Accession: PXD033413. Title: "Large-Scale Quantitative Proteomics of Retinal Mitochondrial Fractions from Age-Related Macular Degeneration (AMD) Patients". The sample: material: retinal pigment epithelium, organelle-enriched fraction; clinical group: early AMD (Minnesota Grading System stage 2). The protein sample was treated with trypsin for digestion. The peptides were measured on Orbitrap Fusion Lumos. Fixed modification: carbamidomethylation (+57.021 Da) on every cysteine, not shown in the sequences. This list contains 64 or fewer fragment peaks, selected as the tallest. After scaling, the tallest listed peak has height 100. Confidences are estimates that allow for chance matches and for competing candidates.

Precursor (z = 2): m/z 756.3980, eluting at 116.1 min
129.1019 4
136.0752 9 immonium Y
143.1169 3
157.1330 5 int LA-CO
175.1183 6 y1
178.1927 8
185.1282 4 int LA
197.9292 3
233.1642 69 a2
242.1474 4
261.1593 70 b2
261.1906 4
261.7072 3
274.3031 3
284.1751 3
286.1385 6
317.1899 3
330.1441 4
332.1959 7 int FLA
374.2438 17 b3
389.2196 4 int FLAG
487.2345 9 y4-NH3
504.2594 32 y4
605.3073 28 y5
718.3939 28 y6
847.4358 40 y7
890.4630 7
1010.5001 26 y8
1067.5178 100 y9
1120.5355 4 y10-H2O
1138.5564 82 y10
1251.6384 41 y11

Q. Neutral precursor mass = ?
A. Neutral mass = 2 × (m/z − 1.00728) = 1510.781 Da.

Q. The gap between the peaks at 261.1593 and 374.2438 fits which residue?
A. The residue matching the gap of 113.0845 is leucine or isoleucine (L/I), residue mass 113.0841.

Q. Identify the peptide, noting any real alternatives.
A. LFLAGYELTPTMR (99%)

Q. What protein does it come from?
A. Vacuolar protein sorting-associated protein 26B (VPS26B, Q4G0F5), residues 248 to 260.